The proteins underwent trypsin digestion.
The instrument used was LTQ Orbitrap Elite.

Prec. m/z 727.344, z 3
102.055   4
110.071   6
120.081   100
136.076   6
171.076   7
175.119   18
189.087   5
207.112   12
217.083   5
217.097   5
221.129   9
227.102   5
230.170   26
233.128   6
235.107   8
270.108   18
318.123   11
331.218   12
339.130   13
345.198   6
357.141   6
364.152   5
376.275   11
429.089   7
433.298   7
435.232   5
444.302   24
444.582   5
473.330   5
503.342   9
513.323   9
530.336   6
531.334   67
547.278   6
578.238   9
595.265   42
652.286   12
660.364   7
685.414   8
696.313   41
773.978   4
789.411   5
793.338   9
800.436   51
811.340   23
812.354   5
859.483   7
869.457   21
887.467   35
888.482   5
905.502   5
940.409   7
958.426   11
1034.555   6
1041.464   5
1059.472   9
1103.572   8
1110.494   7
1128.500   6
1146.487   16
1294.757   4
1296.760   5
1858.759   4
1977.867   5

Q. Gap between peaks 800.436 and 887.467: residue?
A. gap=87.031; residue=serine (S); residue mass=87.032

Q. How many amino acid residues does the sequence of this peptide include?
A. Length: 17 residues.

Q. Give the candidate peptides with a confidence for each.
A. (+229.16)-TLSPGDSFSTFDTPYC(+57.02)R - very high

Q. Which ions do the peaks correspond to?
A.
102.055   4 [?]
110.071   6 [?]
120.081   100 [imm. F]
136.076   6 [imm. Y]
171.076   7 [int. ST-H2O]
175.119   18 [y1]
189.087   5 [int. ST]
207.112   12 [int. SF-CO]
217.083   5 [int. DT]
217.097   5 [int. SF-H2O]
221.129   9 [?]
227.102   5 [?]
230.170   26 [intact tag]
233.128   6 [?]
235.107   8 [int. SF]
270.108   18 [int. PGD]
318.123   11 [y2-NH3]
331.218   12 [b1]
339.130   13 [?]
345.198   6 [?]
357.141   6 [int. SPGD]
364.152   5 [int. TFD]
376.275   11 [?]
429.089   7 [?]
433.298   7 [?]
435.232   5 [?]
444.302   24 [b2]
444.582   5 [?]
473.330   5 [?]
503.342   9 [a3]
513.323   9 [b3-H2O]
530.336   6 [?]
531.334   67 [b3]
547.278   6 [?]
578.238   9 [y4-NH3]
595.265   42 [y4]
652.286   12 [?]
660.364   7 [?]
685.414   8 [b5]
696.313   41 [y5]
773.978   4 [?]
789.411   5 [?]
793.338   9 [?]
800.436   51 [b6]
811.340   23 [y6]
812.354   5 [?]
859.483   7 [?]
869.457   21 [b7-H2O]
887.467   35 [b7]
888.482   5 [?]
905.502   5 [?]
940.409   7 [?]
958.426   11 [?]
1034.555   6 [?]
1041.464   5 [?]
1059.472   9 [?]
1103.572   8 [?]
1110.494   7 [?]
1128.500   6 [?]
1146.487   16 [y9]
1294.757   4 [?]
1296.760   5 [?]
1858.759   4 [?]
1977.867   5 [?]

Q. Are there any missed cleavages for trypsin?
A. None present.

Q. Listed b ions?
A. b1, b2, b3, b5, b6 and b7.

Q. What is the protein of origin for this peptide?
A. Omega-amidase NIT2 (Nit2, Q497B0), residues 131 to 147.

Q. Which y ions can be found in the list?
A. y1, y4, y5, y6 and y9.